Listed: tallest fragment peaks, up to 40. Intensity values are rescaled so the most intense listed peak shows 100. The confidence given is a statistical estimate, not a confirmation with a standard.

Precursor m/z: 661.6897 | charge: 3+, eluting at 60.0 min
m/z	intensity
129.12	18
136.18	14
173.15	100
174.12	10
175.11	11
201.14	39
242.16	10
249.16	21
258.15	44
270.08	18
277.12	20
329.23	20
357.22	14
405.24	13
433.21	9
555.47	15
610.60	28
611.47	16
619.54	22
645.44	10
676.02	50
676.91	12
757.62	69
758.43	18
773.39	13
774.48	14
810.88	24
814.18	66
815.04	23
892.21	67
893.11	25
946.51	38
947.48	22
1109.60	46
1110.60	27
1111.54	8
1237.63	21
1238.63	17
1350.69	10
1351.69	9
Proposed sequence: SLGVLYLQYGDETKQLR (prob. 99%)
Molecular formula: C89H143N23O28
Calculated mass: 1982.0473 Da
Bonds covered: 11 of 16
Observed mass: 1982.047 Da
Assignments: 173.15 is a2, 757.62 is y12++, 892.21 is y15++, 814.18 is y13++, 676.02 is y11++, 1109.60 is y9, 258.15 is b3, 201.14 is b2, 946.51 is y8, 1110.60 is y9 isotope, 619.54 is y10++, 947.48 is y8 isotope, 1237.63 is y10, 329.23 is a4, 1238.63 is y10 isotope, 555.47 is y9++, 357.22 is b4, 774.48 is y6, 136.18 is imm Y, 175.11 is y1, 1350.69 is y11, 645.44 is y5, 1351.69 is y11 isotope

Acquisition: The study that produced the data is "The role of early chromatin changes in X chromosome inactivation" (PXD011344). Sample source (organism): Mus musculus. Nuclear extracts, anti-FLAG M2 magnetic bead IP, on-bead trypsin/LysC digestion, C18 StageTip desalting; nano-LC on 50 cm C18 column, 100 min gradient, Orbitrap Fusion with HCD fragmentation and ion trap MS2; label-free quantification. Conditions of this sample: strain: TX1072 female embryonic stem cell line or derived clone; material: embryonic stem cell nuclear extract; extract: anti-FLAG immunoprecipitation, on-bead digest. The protease here was trypsin. Fragmentation: HCD; instrument: Orbitrap Fusion. The fragment scans are low resolution (about ±0.5 m/z).